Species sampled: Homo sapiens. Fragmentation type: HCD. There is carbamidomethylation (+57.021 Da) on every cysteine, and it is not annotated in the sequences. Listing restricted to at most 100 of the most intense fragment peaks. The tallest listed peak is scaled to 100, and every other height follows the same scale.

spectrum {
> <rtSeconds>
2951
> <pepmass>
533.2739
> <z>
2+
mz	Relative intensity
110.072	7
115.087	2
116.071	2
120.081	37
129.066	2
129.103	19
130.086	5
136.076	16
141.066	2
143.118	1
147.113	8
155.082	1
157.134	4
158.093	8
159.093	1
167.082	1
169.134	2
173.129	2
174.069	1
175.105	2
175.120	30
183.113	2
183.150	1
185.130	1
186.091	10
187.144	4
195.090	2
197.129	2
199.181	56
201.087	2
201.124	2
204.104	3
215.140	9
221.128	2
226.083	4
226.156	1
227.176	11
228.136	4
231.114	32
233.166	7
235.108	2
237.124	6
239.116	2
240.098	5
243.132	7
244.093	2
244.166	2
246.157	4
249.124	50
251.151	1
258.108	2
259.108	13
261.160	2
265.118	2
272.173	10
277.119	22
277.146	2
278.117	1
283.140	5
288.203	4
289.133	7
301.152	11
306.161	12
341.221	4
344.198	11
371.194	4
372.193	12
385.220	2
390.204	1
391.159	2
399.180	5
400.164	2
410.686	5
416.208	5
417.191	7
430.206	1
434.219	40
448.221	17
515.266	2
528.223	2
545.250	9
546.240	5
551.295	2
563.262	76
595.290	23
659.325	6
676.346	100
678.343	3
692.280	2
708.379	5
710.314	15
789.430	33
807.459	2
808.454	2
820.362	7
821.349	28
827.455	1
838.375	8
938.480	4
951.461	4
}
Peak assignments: Imm-F (120.081) | y1-NH3 (158.093) | y1 (175.120) | int(IL-CO) (199.181) | int(LE-CO) (215.140) | int(IL) (227.176) | int(FI-CO) (233.166) | int(EQ-H2O) (240.098) | int(LE) (243.132) | a2 (249.124) | int(EQ) (258.108) | b2-H2O (259.108) | int(FI) (261.160) | b2 (277.119) | y2-NH3 (289.133) | y2 (306.161) | int(LEQ) (371.194) | b3-H2O (372.193) | b3 (390.204) | y3-H2O (416.208) | y3-NH3 (417.191) | y3 (434.219) | y4-H2O (545.250) | y4-NH3 (546.240) | y4 (563.262) | y5-NH3 (659.325) | y5 (676.346) | y6 (789.430)
What it could be:
1. EFILEQMR 99%
PTMs: none
Chemical formula: C47H76N12O14S
Monoisotopic mass: 1064.5325 Da
Mass error: +0.7 ppm
Intensity explained: 62%
Cleavages seen: 6 of 7
Organism: Homo sapiens
Residues whose order the peaks leave open: E1-F2